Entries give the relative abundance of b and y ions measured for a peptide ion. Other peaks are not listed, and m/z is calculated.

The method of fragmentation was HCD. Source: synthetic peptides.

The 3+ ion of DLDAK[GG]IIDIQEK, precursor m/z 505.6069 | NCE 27
MZ:147.113, i:100, ann:y(1)
MZ:229.118, i:300, ann:b(2)
MZ:276.155, i:60, ann:y(2)
MZ:329.164, i:40, ann:b(5)^2
MZ:344.145, i:150, ann:b(3)
MZ:373.208, i:80, ann:y(6)^2
MZ:385.706, i:40, ann:b(6)^2
MZ:404.214, i:100, ann:y(3)
MZ:415.182, i:60, ann:b(4)
MZ:517.298, i:280, ann:y(4)
MZ:550.819, i:170, ann:y(8)^2
MZ:586.338, i:140, ann:y(9)^2
MZ:632.325, i:999, ann:y(5)
MZ:643.851, i:290, ann:y(10)^2
MZ:657.320, i:180, ann:b(5)
MZ:684.854, i:50, ann:b(11)^2
MZ:745.409, i:719, ann:y(6)
MZ:770.404, i:390, ann:b(6)
MZ:858.493, i:380, ann:y(7)
MZ:883.488, i:30, ann:b(7)
MZ:998.515, i:30, ann:b(8)

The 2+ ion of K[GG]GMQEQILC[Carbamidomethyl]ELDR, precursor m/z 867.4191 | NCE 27
MZ:175.119, i:340, ann:y(1)
MZ:290.146, i:120, ann:y(2)
MZ:300.167, i:210, ann:b(2)
MZ:403.230, i:210, ann:y(3)
MZ:431.207, i:410, ann:b(3)
MZ:532.273, i:250, ann:y(4)
MZ:559.266, i:240, ann:b(4)
MZ:688.308, i:240, ann:b(5)
MZ:692.303, i:779, ann:y(5)
MZ:717.839, i:70, ann:y(11)^2
MZ:805.387, i:999, ann:y(6)
MZ:816.367, i:260, ann:b(6)
MZ:918.471, i:569, ann:y(7)
MZ:929.451, i:440, ann:b(7)
MZ:1042.535, i:340, ann:b(8)
MZ:1046.530, i:699, ann:y(8)
MZ:1175.573, i:709, ann:y(9)
MZ:1202.566, i:90, ann:b(9)
MZ:1303.631, i:509, ann:y(10)
MZ:1331.608, i:80, ann:b(10)
MZ:1434.672, i:300, ann:y(11)
MZ:1444.692, i:100, ann:b(11)
MZ:1491.693, i:310, ann:y(12)
MZ:1559.719, i:90, ann:b(12)

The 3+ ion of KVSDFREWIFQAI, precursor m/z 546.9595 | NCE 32
MZ:132.102, i:889, ann:y(1)
MZ:203.139, i:500, ann:y(2)
MZ:228.171, i:70, ann:b(2)
MZ:315.203, i:10, ann:b(3)
MZ:331.198, i:20, ann:y(3)
MZ:430.230, i:90, ann:b(4)
MZ:431.725, i:20, ann:b(7)^2
MZ:524.764, i:290, ann:b(8)^2
MZ:577.298, i:10, ann:b(5)
MZ:581.306, i:999, ann:b(9)^2
MZ:654.840, i:609, ann:b(10)^2
MZ:662.838, i:30, ann:y(10)^2
MZ:718.870, i:400, ann:b(11)^2
MZ:733.399, i:30, ann:b(6)
MZ:754.388, i:140, ann:b(12)^2
MZ:862.442, i:20, ann:b(7)
MZ:1048.521, i:50, ann:b(8)
MZ:1161.605, i:90, ann:b(9)
MZ:1308.674, i:70, ann:b(10)

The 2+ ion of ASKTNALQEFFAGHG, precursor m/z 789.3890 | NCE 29
MZ:213.098, i:709, ann:y(2)
MZ:270.120, i:569, ann:y(3)
MZ:287.171, i:300, ann:b(3)
MZ:341.157, i:599, ann:y(4)
MZ:388.219, i:460, ann:b(4)
MZ:488.225, i:549, ann:y(5)
MZ:502.262, i:190, ann:b(5)
MZ:573.299, i:220, ann:b(6)
MZ:635.294, i:360, ann:y(6)
MZ:686.383, i:230, ann:b(7)
MZ:710.354, i:480, ann:y(13)^2
MZ:751.873, i:260, ann:b(14)^2
MZ:764.336, i:589, ann:y(7)
MZ:814.442, i:160, ann:b(8)
MZ:892.395, i:589, ann:y(8)
MZ:1005.479, i:689, ann:y(9)
MZ:1076.516, i:400, ann:y(10)
MZ:1190.559, i:689, ann:y(11)
MZ:1291.607, i:999, ann:y(12)
MZ:1308.658, i:160, ann:b(12)